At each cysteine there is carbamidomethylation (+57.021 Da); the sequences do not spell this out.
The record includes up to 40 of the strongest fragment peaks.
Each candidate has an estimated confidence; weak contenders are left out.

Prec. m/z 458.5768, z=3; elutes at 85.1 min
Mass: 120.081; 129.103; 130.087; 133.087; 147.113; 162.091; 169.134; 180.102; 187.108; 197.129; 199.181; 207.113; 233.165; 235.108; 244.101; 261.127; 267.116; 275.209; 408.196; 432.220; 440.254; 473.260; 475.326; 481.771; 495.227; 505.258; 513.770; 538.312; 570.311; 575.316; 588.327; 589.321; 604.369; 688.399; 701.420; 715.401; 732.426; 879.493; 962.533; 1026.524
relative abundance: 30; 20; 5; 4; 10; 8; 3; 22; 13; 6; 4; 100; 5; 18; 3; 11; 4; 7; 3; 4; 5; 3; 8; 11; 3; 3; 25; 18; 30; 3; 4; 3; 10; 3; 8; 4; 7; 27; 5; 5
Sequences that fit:
1. SFIM(ox)FQESLKK (0.99)
Mods: oxidation on M4
Elemental formula: C63H100N14O18S
Calculated mass: 1372.7061 Da
Error: +1.8 ppm
Intensity explained: 79%
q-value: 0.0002
Protein match: RNA polymerase-associated protein CTR9 (CTR9, P89105)
Protein positions: 357-367
Species: Saccharomyces cerevisiae
Precursor neutral mass: 1372.709 Da
Residues the ladder does not order: S1-F2, S8-L9
Matched peaks:
ion	m/z
y1	147.113
y2	275.209
y4	475.326
y5	604.369
y6	732.426
y7	879.493
y7++	440.254
y8	1026.524
y8++	513.770
y9++	570.311
b2	235.108
b4	495.227
y1-H2O	129.103
y1-NH3	130.087
y6-NH3	715.401
y8-CH4SO	962.533
y8-CH4SO++	481.771
y8-NH3++	505.258
y9-CH4SO++	538.312
a2	207.113
internal IM(ox)	261.127
internal FIM(ox)	408.196
F immonium	120.081

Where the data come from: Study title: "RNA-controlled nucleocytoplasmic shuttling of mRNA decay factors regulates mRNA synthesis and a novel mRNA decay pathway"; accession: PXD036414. The sample was taken from Saccharomyces cerevisiae. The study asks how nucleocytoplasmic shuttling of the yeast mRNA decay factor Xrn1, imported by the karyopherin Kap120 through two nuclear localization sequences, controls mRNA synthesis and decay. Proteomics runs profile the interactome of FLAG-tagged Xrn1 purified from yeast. Conditions of this sample: treatment: anti-FLAG pull-down (bait Xrn1-FLAG); extract: SDS-PAGE in-gel tryptic digest. The proteins were cleaved with trypsin. Precursors were fragmented using HCD; instrument: Q Exactive.